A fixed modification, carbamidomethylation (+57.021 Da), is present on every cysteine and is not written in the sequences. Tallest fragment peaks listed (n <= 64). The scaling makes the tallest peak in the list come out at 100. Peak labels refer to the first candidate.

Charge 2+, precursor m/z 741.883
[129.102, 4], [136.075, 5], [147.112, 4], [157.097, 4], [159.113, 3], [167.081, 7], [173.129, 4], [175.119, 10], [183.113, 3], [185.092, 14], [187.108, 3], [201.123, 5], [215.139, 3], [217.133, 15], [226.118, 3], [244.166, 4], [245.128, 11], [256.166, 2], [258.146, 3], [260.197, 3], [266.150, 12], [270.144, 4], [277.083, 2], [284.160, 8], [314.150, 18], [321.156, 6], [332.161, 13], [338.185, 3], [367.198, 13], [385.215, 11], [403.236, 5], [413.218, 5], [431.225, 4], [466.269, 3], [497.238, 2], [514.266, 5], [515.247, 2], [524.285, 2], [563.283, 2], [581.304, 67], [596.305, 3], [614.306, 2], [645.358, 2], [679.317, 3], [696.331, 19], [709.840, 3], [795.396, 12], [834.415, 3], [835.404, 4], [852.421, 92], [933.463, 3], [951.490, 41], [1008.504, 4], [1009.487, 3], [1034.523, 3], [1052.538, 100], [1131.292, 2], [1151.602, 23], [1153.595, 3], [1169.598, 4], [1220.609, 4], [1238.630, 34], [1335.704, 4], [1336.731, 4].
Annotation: y1+ at 175.119; y2+ at 338.185; y4+ at 524.285; y5+ at 581.304; y6+ at 696.331; y7+ at 795.396; y8+ at 852.421; y9+ at 951.490; y10+ at 1052.538; y11+ at 1151.602; y12+ at 1238.630; b2+ at 245.128; b3+ at 332.161; b4+ at 431.225; y2-NH3+ at 321.156; y8-H2O+ at 834.415; y10-H2O+ at 1034.523; b3-H2O+ at 314.150; b4-H2O+ at 413.218; b5-H2O+ at 514.266; a2+ at 217.133; a4+ at 403.236; internal VG-CO at 129.102; internal VG at 157.097; internal SV-CO at 159.113; internal PS-H2O at 167.081; internal VT-CO at 173.129; internal VT-H2O at 183.113; internal PS at 185.092; internal SV at 187.108; internal VT at 201.123; internal VGV at 256.166; internal TVG at 258.146; internal PSV-H2O at 266.150; internal PSV at 284.160; immonium Y at 136.075
ID: FPSVTVGVDGSVYR
Estimated confidence: firm
PTMs: none
Molecular formula: C67H103N17O21
Calculated monoisotopic mass: 1481.7514 Da
Bonds covered: 11 of 13
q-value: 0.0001
Observed mass: 1481.751 Da

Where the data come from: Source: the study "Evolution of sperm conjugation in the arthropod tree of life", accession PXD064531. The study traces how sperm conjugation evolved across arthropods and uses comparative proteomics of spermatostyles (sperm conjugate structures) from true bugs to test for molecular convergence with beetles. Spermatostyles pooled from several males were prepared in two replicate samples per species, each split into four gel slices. Sample details: organism: Cuerna striata; material: spermatostyles (pooled from several males); extract: SDS-PAGE gel slice, in-gel tryptic digest; fraction: gel slice 3. Protease for the digest: trypsin. Acquisition was done on Orbitrap Fusion Lumos.